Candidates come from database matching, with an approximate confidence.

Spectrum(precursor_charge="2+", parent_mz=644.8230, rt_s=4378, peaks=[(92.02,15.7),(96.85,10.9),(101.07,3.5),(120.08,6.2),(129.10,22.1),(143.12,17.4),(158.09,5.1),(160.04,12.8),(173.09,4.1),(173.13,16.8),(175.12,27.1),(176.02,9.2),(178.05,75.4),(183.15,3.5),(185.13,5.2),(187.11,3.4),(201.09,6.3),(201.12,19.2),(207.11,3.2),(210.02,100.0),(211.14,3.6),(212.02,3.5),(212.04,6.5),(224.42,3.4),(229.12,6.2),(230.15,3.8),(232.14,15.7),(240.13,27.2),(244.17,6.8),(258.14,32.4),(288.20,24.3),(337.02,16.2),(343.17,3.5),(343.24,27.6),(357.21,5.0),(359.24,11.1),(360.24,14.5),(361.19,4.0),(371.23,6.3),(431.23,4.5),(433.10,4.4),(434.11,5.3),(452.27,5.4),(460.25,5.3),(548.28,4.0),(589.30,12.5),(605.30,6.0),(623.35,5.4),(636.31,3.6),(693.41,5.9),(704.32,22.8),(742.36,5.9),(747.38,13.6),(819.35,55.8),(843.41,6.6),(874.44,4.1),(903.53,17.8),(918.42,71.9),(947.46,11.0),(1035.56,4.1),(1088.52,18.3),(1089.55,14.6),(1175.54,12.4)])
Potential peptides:
#1 LSGIVDDEVEGR - 99%
Modified residues: none; Calculated monoisotopic mass: 1287.6307 Da; Intensity explained: 41%; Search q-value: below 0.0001; From protein: Uncharacterized protein (PA1578, Q9I3D9); Organism: Pseudomonas aeruginosa; Precursor neutral mass: 1287.631 Da; Order not shown by the fragments: none
Peak annotations: 175.12 (y1), 232.14 (y2), 361.19 (y3), 460.25 (y4), 589.30 (y5), 704.32 (y6), 819.35 (y7), 918.42 (y8), 1088.52 (y10), 1175.54 (y11), 201.12 (b2), 258.14 (b3), 371.23 (b4), 158.09 (y1-NH3), 343.17 (y3-H2O), 240.13 (b3-H2O), 173.13 (a2), 230.15 (a3), 636.31 (p-NH3^2), 357.21 (SGIV internal)

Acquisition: Origin (species): Pseudomonas aeruginosa PAO1. Sample details: strain: PAO1; material: cell lysate; medium: iron-starvation medium. Digest: trypsin. The peptides were measured on Q Exactive.